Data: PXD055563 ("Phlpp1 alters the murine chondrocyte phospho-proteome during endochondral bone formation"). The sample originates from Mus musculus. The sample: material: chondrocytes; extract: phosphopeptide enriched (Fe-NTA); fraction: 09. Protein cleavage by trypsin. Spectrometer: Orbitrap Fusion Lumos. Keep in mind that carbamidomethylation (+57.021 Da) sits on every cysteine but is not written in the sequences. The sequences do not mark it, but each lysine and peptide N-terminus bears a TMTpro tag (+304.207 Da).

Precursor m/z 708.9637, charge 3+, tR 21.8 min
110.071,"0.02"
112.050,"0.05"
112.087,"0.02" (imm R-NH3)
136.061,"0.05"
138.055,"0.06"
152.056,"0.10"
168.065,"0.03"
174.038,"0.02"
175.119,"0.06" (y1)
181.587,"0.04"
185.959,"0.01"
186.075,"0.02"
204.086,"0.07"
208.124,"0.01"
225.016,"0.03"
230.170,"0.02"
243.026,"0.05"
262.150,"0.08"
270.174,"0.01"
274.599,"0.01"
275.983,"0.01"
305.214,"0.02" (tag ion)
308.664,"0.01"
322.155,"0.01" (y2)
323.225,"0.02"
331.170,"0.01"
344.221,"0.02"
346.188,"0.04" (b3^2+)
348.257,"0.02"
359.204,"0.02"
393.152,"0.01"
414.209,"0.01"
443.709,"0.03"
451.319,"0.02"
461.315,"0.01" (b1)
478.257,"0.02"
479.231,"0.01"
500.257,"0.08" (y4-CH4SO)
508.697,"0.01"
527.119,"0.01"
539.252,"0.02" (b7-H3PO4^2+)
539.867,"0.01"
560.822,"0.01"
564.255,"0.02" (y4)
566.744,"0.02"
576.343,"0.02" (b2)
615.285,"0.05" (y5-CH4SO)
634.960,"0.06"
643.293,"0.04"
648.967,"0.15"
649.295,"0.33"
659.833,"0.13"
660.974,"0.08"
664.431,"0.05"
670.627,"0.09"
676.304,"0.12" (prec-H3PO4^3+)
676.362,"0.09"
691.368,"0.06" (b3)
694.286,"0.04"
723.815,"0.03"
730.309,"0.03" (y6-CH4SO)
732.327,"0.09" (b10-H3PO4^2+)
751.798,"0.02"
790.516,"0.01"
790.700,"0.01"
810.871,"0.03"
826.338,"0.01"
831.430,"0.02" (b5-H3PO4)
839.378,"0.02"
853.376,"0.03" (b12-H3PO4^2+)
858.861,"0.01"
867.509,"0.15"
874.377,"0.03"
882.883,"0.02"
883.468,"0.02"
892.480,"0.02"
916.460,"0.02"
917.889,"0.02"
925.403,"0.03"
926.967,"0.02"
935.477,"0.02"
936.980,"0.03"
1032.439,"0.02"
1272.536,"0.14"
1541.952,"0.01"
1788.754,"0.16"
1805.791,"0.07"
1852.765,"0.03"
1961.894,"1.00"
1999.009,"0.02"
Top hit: RDDAS[Phospho]MDRDDNQM[Oxidation]R
Certainty: fairly high, 90%
Competing matches: none
PTMs: phosphorylation on S5 and oxidation on M13 | Molecular formula: C71[13C]7H131N26[15N]2O35PS2 | Calculated monoisotopic mass: 2123.8686 Da | Bond coverage: 6 of 13 | Neutral mass: 2123.869 Da